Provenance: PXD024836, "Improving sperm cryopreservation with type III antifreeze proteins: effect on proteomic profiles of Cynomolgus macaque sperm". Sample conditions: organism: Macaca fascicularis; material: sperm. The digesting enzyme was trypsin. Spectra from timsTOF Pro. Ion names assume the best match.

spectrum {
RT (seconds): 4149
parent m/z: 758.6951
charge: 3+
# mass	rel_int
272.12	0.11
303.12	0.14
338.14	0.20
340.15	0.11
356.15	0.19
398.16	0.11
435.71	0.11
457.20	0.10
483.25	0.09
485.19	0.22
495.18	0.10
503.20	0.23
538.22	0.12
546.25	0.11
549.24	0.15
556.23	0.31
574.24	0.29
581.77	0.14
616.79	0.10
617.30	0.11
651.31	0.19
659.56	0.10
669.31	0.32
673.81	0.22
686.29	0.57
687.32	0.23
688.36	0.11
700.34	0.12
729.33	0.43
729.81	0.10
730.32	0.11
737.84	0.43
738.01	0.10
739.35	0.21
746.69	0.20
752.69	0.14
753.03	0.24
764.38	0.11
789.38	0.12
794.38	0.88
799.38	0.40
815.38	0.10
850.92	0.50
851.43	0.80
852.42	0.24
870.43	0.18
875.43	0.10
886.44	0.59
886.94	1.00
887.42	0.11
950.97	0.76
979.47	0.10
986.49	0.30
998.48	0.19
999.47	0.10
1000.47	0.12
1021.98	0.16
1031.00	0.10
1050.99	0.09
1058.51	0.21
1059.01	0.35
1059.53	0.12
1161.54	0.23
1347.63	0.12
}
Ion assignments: 549.24: y4; 686.29: y5 +H; 799.38: y6 +I; 870.43: y7 +A; 435.71: y7++; 998.48: y8 +Q; 1161.54: y9 +Y; 616.79: y10++ +A; 673.81: y11++ +N; 737.84: y12++ +Q; 794.38: y13++ +L; 850.92: y14++ +L; 886.44: y15++ +A; 950.97: y16++ +E; 986.49: y17++ +A; 1058.51: y19++ +GS; 303.12: b4; 503.20: b6 +AE; 574.24: b7 +A; 687.32: b8 +L; 852.42: y7-H2O; 729.33: y12-NH3++; 356.15: b5-H2O; 485.19: b6-H2O; 556.23: b7-H2O; 669.31: b8-H2O; 752.69: parent-H2O+++; 753.03: parent-NH3+++; 272.12: int(AEA); 851.43: y14++ M+1; 886.94: y15++ M+1; 1059.01: y19++ M+1
Candidates:
  GTGSAEALLQNAYQAIHNEMR (99%)
Mods: none
Elemental formula: C95H152N30O33S
Theoretical neutral mass: 2273.0859 Da
Intensity explained: 74%
Bonds covered: 15 of 20